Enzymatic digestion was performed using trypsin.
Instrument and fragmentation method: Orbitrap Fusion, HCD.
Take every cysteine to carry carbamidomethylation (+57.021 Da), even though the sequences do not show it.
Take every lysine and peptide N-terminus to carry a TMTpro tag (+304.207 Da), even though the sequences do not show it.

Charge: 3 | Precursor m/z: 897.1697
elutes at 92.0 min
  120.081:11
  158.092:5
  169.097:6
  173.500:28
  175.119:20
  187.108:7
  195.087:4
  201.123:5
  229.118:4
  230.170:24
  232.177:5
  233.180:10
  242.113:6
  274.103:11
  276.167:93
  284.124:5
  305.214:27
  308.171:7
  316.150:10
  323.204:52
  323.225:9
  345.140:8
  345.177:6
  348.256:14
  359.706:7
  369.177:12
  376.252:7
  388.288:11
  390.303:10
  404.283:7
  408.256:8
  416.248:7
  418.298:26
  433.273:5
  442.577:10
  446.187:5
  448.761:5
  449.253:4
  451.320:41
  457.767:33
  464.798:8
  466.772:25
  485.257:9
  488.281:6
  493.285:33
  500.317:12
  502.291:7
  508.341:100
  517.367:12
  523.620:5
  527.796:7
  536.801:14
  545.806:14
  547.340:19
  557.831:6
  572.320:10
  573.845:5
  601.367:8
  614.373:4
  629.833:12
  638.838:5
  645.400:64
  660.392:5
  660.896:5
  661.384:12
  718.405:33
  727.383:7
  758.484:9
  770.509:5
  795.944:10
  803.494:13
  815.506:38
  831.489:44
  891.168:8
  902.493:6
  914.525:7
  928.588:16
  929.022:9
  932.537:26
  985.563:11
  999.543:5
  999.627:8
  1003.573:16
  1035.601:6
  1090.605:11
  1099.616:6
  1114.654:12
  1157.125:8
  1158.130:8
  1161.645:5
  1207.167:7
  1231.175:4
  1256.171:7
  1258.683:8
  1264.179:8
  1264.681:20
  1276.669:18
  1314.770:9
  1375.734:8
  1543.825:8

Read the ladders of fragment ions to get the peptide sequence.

At charge 3+, a precursor m/z of 897.1697 gives a neutral mass of 2688.487 Da.

The y ions, taken from the C-terminus, build up from water plus a proton (19.018):
y1 451.320: +432.302 = K(+304.21)
y2 508.341: +57.021 = G
y3 645.400: +137.059 = H
y4 758.484: +113.084 = L/I
y5 815.506: +57.022 = G
y6 928.588: +113.082 = L/I
y7 999.627: +71.039 = A
y8 1114.654: +115.027 = D
y10 1314.770: +200.116 = a gap that may be L/I + S, or T + V (this step gives no order)
From the final y ion to the full peptide (MH+): 1374.72 = a gap of unknown composition

Series: b; read from: N-terminus; start: a proton (1.007):
b1 418.298: +417.291 = L/I with the terminal +304.21
b2 547.340: +129.042 = E
b3 661.384: +114.044 = N
b4 718.405: +57.021 = G
b5 831.489: +113.084 = L/I
b6 932.537: +101.048 = T
b7 1003.573: +71.036 = A
b8 1090.605: +87.032 = S
b9 1161.645: +71.040 = A
b10 1276.669: +115.024 = D
b11 1375.734: +99.065 = V

That gives LENGLTASADV[200.116 Da]DALGLHGK; these steps do not settle the rest. L stands for leucine or isoleucine, which have the same mass.

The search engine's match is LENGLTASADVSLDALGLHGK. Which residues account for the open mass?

SL weighs 200.116, for the gap of 200.116.
Peptide mass: 2688.494 Da (calculated).

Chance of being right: 0.99
Ions assigned:
m/z 169.097: int VS-18
m/z 187.108: int VS
m/z 195.087: int HG
m/z 201.123: int SL
m/z 229.118: int LD
m/z 274.103: int SAD
m/z 305.214: whole tag
m/z 308.171: int GLH
m/z 316.150: int SLD
m/z 323.204: y3^2
m/z 345.140: int ASAD
m/z 390.303: a1
m/z 408.256: y5^2
m/z 418.298: b1
m/z 451.320: y1
m/z 464.798: y6^2
m/z 500.317: y7^2
m/z 508.341: y2
m/z 547.340: b2
m/z 557.831: y8^2
m/z 614.373: y9^2
m/z 645.400: y3
m/z 661.384: b3
m/z 718.405: b4
m/z 758.484: y4
m/z 803.494: a5
m/z 815.506: y5
m/z 831.489: b5
m/z 891.168: precursor-18^3
m/z 914.525: b6-18
m/z 928.588: y6
m/z 932.537: b6
m/z 985.563: b7-18
m/z 999.627: y7
m/z 1003.573: b7
m/z 1090.605: b8
m/z 1114.654: y8
m/z 1161.645: b9
m/z 1276.669: b10
m/z 1314.770: y10
m/z 1375.734: b11